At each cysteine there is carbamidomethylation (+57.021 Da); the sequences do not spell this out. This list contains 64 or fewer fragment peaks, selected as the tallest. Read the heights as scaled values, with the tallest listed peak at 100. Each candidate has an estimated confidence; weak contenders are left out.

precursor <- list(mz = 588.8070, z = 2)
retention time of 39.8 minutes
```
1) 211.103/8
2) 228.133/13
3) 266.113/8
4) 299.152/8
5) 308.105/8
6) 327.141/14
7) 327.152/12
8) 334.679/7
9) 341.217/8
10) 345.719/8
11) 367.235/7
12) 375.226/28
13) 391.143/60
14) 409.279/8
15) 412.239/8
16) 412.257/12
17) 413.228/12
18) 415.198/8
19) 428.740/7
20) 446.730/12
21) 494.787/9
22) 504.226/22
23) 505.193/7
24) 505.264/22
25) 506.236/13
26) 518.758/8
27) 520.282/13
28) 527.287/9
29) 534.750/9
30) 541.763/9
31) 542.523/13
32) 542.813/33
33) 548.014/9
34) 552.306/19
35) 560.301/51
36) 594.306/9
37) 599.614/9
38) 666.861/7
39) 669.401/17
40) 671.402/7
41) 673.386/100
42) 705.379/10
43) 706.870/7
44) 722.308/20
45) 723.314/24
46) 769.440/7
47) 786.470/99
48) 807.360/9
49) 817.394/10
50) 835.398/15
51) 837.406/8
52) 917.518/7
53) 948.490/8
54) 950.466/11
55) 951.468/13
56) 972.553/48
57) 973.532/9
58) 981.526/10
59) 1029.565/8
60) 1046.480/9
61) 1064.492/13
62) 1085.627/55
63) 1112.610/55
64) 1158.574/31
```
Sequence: M(ox)GWLLNAIDK (confidence 99%)
PTMs: oxidation on M1 | Calculated monoisotopic mass: 1175.6009 Da | Mass error: -1.2 ppm | Backbone bonds with an ion: 6 of 9 | Precursor neutral mass: 1175.599 Da | Order not shown by the fragments: N6-A7, I8-K10
Interpreted peaks: 341.217 internal LLN; 375.226 y3; 391.143 b3; 412.257 internal LLNA; 504.226 b4; 560.301 y5; 673.386 y6; 769.440 y7-NH3; 786.470 y7; 972.553 y8; 1029.565 y9

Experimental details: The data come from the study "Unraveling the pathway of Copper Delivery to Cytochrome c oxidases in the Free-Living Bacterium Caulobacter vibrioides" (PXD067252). The material is from Caulobacter vibrioides NA1000. Sample conditions: strain: NA1000; material: whole cells. Enzymatic digestion was performed using trypsin. Source instrument: timsTOF Pro.